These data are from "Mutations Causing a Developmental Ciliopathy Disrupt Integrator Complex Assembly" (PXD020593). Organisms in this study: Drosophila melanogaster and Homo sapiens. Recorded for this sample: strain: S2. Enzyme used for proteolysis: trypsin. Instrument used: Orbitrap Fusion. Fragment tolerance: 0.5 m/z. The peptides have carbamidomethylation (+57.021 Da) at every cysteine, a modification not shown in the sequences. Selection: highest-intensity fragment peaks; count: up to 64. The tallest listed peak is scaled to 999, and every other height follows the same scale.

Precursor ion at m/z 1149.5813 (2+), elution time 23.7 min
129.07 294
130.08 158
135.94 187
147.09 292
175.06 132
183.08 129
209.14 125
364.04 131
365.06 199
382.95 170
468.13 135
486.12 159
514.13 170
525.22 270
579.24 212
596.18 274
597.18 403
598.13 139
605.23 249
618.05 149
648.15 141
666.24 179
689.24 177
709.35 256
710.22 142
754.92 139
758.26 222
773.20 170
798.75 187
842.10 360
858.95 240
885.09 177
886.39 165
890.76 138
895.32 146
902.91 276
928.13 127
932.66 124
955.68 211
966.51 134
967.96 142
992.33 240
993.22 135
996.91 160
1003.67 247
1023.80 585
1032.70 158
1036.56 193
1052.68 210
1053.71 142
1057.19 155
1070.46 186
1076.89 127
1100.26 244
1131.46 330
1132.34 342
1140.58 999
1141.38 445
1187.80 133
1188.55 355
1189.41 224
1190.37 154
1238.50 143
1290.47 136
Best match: EPSSLTSALSSSDAQQIAHQLK
Reliability: 99%
Alternative assignments: none found
Mods: none
Elemental formula: C96H160N28O37
Calculated mass: 2297.1499 Da
Explained intensity: 36%
Source protein: Regulatory protein zeste (prod, Q7JNE1)
Species: Drosophila melanogaster
Explained peaks:
129.07 294 y1-H2O
130.08 158 ?
135.94 187 ?
147.09 292 y1
175.06 132 ?
183.08 129 ?
209.14 125 b2-H2O
364.04 131 ?
365.06 199 ?
382.95 170 b4-H2O
468.13 135 ?
486.12 159 a5
514.13 170 b5
525.22 270 y4
579.24 212 y5-NH3
596.18 274 y5
597.18 403 b6-H2O
598.13 139 b6-H2O+i
605.23 249 ?
618.05 149 ?
648.15 141 ?
666.24 179 ?
689.24 177 ?
709.35 256 y6
710.22 142 y6+i
754.92 139 ?
758.26 222 ?
773.20 170 b8
798.75 187 ?
842.10 360 y16²⁺
858.95 240 ?
885.09 177 ?
886.39 165 b9
890.76 138 ?
895.32 146 ?
902.91 276 ?
928.13 127 ?
932.66 124 ?
955.68 211 ?
966.51 134 ?
967.96 142 ?
992.33 240 ?
993.22 135 ?
996.91 160 ?
1003.67 247 ?
1023.80 585 ?
1032.70 158 ?
1036.56 193 y9
1052.68 210 ?
1053.71 142 ?
1057.19 155 ?
1070.46 186 ?
1076.89 127 ?
1100.26 244 ?
1131.46 330 ?
1132.34 342 ?
1140.58 999 precursor-H2O²⁺
1141.38 445 ?
1187.80 133 ?
1188.55 355 ?
1189.41 224 ?
1190.37 154 ?
1238.50 143 y11
1290.47 136 ?